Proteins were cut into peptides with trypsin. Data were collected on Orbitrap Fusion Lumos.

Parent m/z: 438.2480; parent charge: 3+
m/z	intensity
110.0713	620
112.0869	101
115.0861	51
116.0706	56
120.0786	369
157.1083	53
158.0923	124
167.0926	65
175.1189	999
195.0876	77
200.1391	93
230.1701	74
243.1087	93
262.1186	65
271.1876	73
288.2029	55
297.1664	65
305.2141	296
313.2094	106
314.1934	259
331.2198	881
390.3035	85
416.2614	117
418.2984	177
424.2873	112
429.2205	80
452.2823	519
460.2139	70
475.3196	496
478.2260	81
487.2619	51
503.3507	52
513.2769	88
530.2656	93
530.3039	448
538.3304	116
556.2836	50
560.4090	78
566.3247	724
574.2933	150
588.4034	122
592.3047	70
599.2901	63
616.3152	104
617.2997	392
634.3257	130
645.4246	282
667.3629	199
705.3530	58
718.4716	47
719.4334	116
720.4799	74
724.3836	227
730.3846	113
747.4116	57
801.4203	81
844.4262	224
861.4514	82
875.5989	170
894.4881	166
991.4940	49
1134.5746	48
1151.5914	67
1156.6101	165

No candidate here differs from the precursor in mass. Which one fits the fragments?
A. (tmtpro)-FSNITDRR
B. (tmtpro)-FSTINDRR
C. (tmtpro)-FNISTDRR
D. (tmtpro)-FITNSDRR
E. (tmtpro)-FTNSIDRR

C, namely (tmtpro)-FNISTDRR. How many b and y ions match? 4 for A, 4 for B, 7 for C, 4 for D and 5 for E.

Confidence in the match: 99%
Fragment annotation:
imm(R-NH3): 112.0869
imm(F): 120.0786
y1-H2O: 157.1083
y1-NH3: 158.0923
y1: 175.1189
tag ion: 305.2141
y2-H2O: 313.2094
y2-NH3: 314.1934
y2: 331.2198
a1: 424.2873
y3-NH3: 429.2205
b1: 452.2823
internal STDR: 460.2139
y4-NH3: 530.2656
a2: 538.3304
b2: 566.3247
y5-H2O: 616.3152
y5-NH3: 617.2997
y5: 634.3257
y6-NH3: 730.3846
y6: 747.4116
y7-NH3: 844.4262
y7: 861.4514